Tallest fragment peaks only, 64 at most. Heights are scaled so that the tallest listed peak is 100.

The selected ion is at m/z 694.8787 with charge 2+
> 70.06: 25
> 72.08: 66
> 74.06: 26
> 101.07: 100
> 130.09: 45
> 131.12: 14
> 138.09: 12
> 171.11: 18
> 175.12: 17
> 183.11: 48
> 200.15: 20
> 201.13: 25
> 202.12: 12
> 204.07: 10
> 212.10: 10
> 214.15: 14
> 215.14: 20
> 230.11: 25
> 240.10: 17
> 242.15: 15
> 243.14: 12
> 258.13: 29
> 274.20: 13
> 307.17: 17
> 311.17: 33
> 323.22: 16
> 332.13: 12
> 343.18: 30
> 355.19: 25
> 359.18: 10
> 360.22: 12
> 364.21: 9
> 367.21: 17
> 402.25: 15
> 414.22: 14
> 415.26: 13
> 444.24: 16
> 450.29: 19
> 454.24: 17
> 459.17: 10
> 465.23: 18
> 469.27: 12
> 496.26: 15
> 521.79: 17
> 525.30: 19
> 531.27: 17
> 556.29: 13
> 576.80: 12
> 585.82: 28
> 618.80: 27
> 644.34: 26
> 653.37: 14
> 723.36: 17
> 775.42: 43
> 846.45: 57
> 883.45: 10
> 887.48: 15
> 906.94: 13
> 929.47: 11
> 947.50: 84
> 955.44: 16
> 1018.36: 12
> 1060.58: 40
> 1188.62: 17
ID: VTQLTAMLEQVR [0.99]
PTMs: none | Formula: C59H105N17O19S | Theoretical neutral mass: 1387.7493 Da | Matched intensity: 45% | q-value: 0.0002 | From protein: Uncharacterized protein LOC726347 (LOC726347, A0A7M7MY95) | Species: Apis mellifera | Measured neutral mass: 1387.743 Da
Assigned peaks:
175.12: y1 +R
402.25: y3 +QV
775.42: y6 +MLE
846.45: y7 +A
947.50: y8 +T
1060.58: y9 +L
1188.62: y10 +Q
201.13: b2 +VT
929.47: y8-H2O
521.79: y9-H2O++
585.82: y10-H2O++
183.11: b2-H2O
311.17: b3-H2O
525.30: b5-H2O
72.08: V immonium
74.06: T immonium
101.07: Q immonium

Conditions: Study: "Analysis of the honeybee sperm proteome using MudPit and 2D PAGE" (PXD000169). Source species: Apis mellifera. The study catalogues the proteins of honeybee sperm. Sperm was separated from seminal fluid of pooled ejaculates from sexually mature males and analysed by 2D PAGE with LC-MS of spots and by gel-free MudPIT. Digestion protease: trypsin.